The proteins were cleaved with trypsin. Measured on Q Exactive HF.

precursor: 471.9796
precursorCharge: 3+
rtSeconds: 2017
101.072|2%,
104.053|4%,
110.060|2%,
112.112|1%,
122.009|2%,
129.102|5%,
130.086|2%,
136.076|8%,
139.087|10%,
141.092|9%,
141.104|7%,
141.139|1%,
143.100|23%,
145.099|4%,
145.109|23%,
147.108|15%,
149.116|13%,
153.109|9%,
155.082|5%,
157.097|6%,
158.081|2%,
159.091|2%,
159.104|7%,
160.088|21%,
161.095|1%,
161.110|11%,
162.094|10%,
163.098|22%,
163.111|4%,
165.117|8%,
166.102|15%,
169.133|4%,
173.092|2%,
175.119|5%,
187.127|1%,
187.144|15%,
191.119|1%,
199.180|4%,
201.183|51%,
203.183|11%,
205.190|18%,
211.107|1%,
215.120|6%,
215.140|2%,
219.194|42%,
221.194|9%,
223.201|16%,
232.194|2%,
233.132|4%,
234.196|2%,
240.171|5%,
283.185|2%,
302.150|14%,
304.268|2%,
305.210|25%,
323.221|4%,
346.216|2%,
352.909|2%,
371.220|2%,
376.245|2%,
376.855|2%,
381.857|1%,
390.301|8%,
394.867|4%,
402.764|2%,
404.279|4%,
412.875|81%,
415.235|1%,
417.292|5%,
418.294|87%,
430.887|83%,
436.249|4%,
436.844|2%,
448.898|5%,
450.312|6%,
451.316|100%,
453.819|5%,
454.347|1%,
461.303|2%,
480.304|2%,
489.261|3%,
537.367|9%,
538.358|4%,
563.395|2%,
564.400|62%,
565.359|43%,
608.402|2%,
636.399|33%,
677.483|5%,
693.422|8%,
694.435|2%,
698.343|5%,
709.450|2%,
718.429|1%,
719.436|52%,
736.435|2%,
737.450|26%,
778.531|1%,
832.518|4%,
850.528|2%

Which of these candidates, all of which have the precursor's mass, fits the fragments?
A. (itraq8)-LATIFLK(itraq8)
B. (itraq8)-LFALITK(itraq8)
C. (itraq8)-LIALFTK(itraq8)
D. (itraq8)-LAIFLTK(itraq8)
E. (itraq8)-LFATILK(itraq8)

Pick E, (itraq8)-LFATILK(itraq8).

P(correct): 0.99
Peak labels: y1 = 451.316; b1 = 418.294; y2 = 564.400; b4-H2O = 719.436; b2 = 565.359; b3 = 636.399; b4 = 737.450; intact tag = 305.210; a2 = 537.367; a1 = 390.301; y3 = 677.483; b5-H2O = 832.518; a4 = 709.450; b5 = 850.528; a3 = 608.402; y4 = 778.531